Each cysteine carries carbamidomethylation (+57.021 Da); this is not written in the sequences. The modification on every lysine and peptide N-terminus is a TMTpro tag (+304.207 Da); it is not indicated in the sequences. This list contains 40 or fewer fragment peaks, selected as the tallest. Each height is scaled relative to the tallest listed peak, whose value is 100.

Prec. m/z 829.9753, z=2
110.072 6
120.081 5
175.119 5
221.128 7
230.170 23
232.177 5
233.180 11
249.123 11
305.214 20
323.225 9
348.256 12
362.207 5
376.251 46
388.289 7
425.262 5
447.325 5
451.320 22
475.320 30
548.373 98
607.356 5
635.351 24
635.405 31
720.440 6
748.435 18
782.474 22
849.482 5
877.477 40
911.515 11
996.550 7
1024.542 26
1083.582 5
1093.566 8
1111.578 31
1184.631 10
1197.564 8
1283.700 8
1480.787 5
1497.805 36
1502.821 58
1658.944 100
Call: AVCLEFSPK [99%]
Chemical formula: C63[13C]14H125N13[15N]4O20S
Precursor error: +0.1 ppm
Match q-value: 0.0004
Species: Python bivittatus
Order taken from the database: none
Ion assignments: 120.081 [Imm-F], 305.214 [tag ion], 348.256 [a1], 376.251 [b1], 447.325 [a2], 451.320 [y1], 475.320 [b2], 548.373 [y2], 607.356 [a3], 635.351 [b3], 635.405 [y3], 720.440 [a4], 748.435 [b4], 782.474 [y4], 849.482 [a5], 877.477 [b5], 911.515 [y5], 996.550 [a6], 1024.542 [b6], 1083.582 [a7], 1093.566 [b7-H2O], 1111.578 [b7], 1184.631 [y7], 1283.700 [y8], 1658.944 [precursor]

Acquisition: Sample: Python bivittatus. Sample conditions: material: heart ventricle tissue; mixed: pooled feeding timepoints (TMT multiplex). Cleaved with trypsin. Instrument used: Q Exactive HF-X. Note that fragments of known charge are reported as if singly charged.